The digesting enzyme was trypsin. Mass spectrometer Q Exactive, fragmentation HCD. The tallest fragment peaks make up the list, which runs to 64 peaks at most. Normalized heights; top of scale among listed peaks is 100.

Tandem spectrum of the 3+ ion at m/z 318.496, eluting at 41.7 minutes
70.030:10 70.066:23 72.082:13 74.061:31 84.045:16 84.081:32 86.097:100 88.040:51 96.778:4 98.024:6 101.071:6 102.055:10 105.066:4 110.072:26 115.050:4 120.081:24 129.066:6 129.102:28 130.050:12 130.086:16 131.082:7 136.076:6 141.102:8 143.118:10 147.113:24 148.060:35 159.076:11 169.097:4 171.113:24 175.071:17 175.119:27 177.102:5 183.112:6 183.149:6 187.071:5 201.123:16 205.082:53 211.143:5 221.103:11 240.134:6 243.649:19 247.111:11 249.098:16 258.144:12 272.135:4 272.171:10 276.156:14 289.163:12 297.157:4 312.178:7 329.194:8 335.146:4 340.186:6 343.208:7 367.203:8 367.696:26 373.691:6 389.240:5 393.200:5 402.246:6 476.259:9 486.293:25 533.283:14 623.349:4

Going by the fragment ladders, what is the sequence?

The precursor at m/z 318.496 with charge 3+ has a neutral mass of 952.466 Da.

y series read C-terminus first; origin at water plus a proton (19.018):
y1 147.113: +128.095 = K
y2 276.156: +129.043 = E
y3 389.240: +113.084 = L/I
y4 486.293: +97.053 = P
y5 623.349: +137.056 = H
Mass difference, last y ion to MH+: 330.12 = a gap, left open

Partial sequence: [330.12]HPLEK. Mass does not tell L from I, so L stands for either.

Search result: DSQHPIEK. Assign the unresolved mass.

DSQ accounts for the 330.12 gap (calc. 330.118).
The peptide's calculated mass is 952.461 Da.

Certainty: secure
Identified fragments:
imm. L/I: 86.097
a1: 88.040
imm. K-NH3: 84.081
y1++: 74.061
y1-H2O: 129.102
imm. H: 110.072
y6-NH3++: 367.696
y4: 486.293
y1: 147.113
imm. P: 70.066
y4++: 243.649
a2: 175.071
y1-NH3: 130.086
imm. E-H2O: 84.045
y2: 276.156
y2-H2O: 258.144
imm. E: 102.055
internal QHPI: 476.259
y6-H2O++: 367.203
y5++: 312.178
internal PI-CO: 183.149
internal PIE: 340.186
imm. Q: 101.071
internal PI: 211.143
y3: 389.240
y5: 623.349